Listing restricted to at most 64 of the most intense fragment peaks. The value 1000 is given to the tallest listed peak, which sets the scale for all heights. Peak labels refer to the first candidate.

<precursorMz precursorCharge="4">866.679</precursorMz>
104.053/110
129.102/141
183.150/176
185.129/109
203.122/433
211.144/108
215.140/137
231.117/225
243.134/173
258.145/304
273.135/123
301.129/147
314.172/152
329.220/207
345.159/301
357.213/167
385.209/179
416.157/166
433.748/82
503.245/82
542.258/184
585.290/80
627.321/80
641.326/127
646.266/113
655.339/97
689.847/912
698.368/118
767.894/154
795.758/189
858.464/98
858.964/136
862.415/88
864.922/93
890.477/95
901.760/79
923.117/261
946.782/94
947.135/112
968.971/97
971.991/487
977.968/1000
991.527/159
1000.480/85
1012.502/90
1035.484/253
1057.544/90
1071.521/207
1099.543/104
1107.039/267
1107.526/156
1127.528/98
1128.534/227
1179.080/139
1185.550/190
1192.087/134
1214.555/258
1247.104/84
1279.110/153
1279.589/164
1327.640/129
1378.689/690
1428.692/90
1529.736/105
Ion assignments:
104.05: imm(M)
185.13: b2
314.17: b3
357.21: a4
385.21: b4
433.75: y8++
627.32: y12-NH3++
698.37: b7
862.42: y17++
Candidates, best first:
- LAEALEAPISDVDGM(ox)VIGGHSDTGM(ox)VPLTAHATR 0.60

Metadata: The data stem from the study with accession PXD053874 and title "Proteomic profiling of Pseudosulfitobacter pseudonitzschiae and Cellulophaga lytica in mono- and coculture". The study's record names Cellulophaga lytica and Pseudosulfitobacter pseudonitzschiae. Recorded for this sample: material: cells from agar colonies; medium: RMAR agar (1.2% agar). The peptides result from digestion with trypsin. Instrument: Orbitrap Exploris 480, HCD.